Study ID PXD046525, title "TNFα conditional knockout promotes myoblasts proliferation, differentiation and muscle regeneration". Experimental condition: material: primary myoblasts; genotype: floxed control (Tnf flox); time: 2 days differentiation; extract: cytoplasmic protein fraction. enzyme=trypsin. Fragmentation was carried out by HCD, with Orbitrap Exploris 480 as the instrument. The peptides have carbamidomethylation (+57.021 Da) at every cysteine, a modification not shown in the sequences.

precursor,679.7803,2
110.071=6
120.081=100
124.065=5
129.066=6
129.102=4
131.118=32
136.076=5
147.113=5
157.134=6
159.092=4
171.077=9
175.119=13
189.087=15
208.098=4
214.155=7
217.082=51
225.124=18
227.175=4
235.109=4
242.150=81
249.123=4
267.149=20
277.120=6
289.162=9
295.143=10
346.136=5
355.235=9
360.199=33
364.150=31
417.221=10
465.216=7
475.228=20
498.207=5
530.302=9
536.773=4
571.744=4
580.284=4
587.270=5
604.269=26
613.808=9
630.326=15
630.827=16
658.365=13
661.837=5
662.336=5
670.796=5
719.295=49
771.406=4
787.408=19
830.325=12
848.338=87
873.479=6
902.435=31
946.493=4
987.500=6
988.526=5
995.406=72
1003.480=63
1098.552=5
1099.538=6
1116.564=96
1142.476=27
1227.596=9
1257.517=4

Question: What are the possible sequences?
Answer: TDFFEDEN[Deamidated]GQR
Est. probability: 0.99

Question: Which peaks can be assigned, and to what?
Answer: y1 at 175.119; y3 at 360.199; y4 at 475.228; y5 at 604.269; y6 at 719.295; y7 at 848.338; y8 at 995.406; y8++ at 498.207; y9 at 1142.476; y9++ at 571.744; b2 at 217.082; b3 at 364.150; y7-H2O at 830.325; b3-H2O at 346.136; a2 at 189.087; internal FE-CO at 249.123; internal FF-CO at 267.149; internal FE at 277.120; internal FF at 295.143; immonium F at 120.081

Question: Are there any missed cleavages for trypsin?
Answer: Zero missed sites.

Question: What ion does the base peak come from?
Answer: m/z 120.081, ion immonium F, the immonium ion of phenylalanine.

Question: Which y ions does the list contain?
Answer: y1, y3, y4, y5, y6, y7, y8 and y9.